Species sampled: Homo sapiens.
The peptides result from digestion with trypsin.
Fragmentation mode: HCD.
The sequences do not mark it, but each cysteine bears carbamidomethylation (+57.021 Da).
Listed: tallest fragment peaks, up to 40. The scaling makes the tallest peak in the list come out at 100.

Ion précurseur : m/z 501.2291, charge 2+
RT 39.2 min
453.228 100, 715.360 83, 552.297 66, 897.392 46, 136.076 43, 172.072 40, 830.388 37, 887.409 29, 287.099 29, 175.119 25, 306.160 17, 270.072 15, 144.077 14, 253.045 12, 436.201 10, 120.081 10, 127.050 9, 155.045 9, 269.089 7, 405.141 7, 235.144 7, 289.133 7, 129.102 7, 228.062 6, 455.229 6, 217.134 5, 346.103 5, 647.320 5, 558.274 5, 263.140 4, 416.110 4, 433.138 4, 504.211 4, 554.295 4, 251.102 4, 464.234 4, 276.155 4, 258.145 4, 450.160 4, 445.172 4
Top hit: NGDYVFMR, 0.99
Theoretical neutral mass: 1000.4437 Da
Share of listed intensity explained: 80%
Backbone bonds with an ion: 7 of 7
Species: Homo sapiens
Measured neutral mass: 1000.444 Da
Peak assignments: {"y1": 175.119, "y2": 306.160, "y3": 453.228, "y4": 552.297, "y5": 715.360, "y6": 830.388, "y7": 887.409, "b2": 172.072, "b3": 287.099, "b4": 450.160, "y2-NH3": 289.133, "y3-NH3": 436.201, "b2-NH3": 155.045, "b3-H2O": 269.089, "b3-NH3": 270.072, "b4-NH3": 433.138, "a2": 144.077, "int. YV-CO": 235.144, "int. YV": 263.140, "imm F": 120.081, "imm Y": 136.076}